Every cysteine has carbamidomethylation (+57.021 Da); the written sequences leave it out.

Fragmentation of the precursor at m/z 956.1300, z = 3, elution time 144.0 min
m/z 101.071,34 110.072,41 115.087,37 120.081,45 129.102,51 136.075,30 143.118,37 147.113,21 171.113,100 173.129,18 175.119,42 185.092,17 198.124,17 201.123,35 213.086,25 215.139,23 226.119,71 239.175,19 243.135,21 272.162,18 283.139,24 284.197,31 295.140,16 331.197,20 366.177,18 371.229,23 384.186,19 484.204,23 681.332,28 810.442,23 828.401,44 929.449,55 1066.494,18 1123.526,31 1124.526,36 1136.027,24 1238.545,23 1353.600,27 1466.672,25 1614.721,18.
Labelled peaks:
175.119	y1+ +R
681.332	y5+
828.401	y6+ +F
929.449	y7+ +T
1123.526	y9+ +GH
1238.545	y10+ +D
1466.672	y12+ +LD
1136.027	y20++
171.113	b2+ +VA
284.197	b3+ +L
371.229	b4+ +S
143.118	a2+
173.129	internal LS-CO
185.092	internal SP
198.124	internal PQ-CO
201.123	internal LS
215.139	internal EL-CO
226.119	internal PQ
243.135	internal EL
272.162	internal ALS
283.139	internal PQG
384.186	internal PQGT
101.071	imm(Q)
110.072	imm(H)
120.081	imm(F)
136.075	imm(Y)
1124.526	y9+ M+1
Putative IDs:
1. VALSPQGTAQ[Deamidated]GELFLDDGHTFNYQTR	50%
2. VALSPQGTAQGELFLDDGHTFNYQTR selected as M+1	45%
3. VALSPQ[Deamidated]GTAQGELFLDDGHTFNYQTR	5%
Source protein: Neutral alpha-glucosidase AB (GANAB, Q14697); Location: 832-857

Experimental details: The sample was sourced from Homo sapiens. Conditions of this sample: material: peripheral blood mononuclear cells; treatment: inflammatory stimulation; extract: cytoplasmic protein fraction; method: Q Exactive, shotgun LC-MS/MS. Precursors were fragmented using HCD.